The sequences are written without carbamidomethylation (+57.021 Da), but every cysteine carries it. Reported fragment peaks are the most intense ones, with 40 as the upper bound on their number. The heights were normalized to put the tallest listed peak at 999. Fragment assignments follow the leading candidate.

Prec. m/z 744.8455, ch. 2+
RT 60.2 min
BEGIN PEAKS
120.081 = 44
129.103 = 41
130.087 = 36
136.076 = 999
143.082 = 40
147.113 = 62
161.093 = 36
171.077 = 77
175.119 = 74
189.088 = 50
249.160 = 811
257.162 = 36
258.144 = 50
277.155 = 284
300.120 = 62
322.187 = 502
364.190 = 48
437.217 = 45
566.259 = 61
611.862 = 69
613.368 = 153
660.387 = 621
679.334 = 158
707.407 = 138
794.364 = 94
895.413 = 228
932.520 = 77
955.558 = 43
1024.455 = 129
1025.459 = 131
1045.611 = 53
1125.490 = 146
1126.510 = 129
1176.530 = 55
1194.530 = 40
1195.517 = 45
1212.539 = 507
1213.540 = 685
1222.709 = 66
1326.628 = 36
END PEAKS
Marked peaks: 120.08 imm F, 136.08 imm Y, 161.09 internal ST-CO, 171.08 internal ST-H2O, 175.12 y1, 189.09 internal ST, 249.16 a2, 277.16 b2, 322.19 y2, 364.19 b3, 437.22 y3, 566.26 y4, 679.33 y5, 794.36 y6, 895.41 y7, 1024.46 y8, 1025.46 y8 iso1, 1125.49 y9, 1194.53 y10-H2O, 1195.52 y10-NH3, 1212.54 y10, 1213.54 y10 iso1
What it could be: {"YLSTETDIEDFR": "99%"}
Modified residues: none
Calculated monoisotopic mass: 1487.6780 Da
Matched intensity: 75%
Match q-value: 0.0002
From protein: Choline dehydrogenase, mitochondrial (CHDH, Q8NE62)
Protein positions: 452-463
Organism: Homo sapiens
Residues whose order the peaks leave open: Y1-L2

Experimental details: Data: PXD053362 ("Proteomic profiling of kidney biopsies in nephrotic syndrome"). Source organism: Homo sapiens. Experimental condition: material: laser-microdissected kidney biopsy tissue (FFPE); clinical group: idiopathic nephrotic syndrome. Protease for the digest: trypsin. Acquisition details: instrument Orbitrap Exploris 480, fragmentation HCD.